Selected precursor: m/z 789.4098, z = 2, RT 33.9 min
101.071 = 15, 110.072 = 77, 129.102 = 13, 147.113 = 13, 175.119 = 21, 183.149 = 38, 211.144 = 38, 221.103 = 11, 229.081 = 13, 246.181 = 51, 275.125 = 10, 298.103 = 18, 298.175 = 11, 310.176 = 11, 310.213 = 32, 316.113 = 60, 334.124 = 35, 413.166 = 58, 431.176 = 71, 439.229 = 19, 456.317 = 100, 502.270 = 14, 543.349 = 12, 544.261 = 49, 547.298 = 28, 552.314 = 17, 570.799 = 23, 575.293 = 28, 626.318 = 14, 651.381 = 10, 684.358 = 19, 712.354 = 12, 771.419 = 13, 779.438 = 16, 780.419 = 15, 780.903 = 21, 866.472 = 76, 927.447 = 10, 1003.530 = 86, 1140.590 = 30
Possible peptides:
* [-17.0265]-QVVQHHSQVIYTR - 99%
Modifications: cyclisation to pyroglutamate on the N-terminus
Elemental formula: C70H108N22O20
Mass error: -3.8 ppm
Cleavages seen: 10 of 12
Protein's organism: Drosophila melanogaster
Measured neutral mass: 1576.805 Da
Annotation: 175.119 [y1] | 439.229 [y3] | 552.314 [y4] | 651.381 [y5] | 779.438 [y6] | 866.472 [y7] | 1003.530 [y8] | 502.270 [y8++] | 1140.590 [y9] | 570.799 [y9++] | 684.358 [y11++] | 310.176 [b3] | 575.293 [b5] | 712.354 [b6] | 927.447 [b8] | 626.318 [y10-NH3++] | 547.298 [a5] | 780.903 [precursor-NH3++] | 275.125 [internal HH] | 101.071 [immonium Q] | 110.072 [immonium H]

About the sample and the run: The sample was taken from Drosophila melanogaster. The digest was prepared with trypsin. These are HCD spectra acquired on Q Exactive.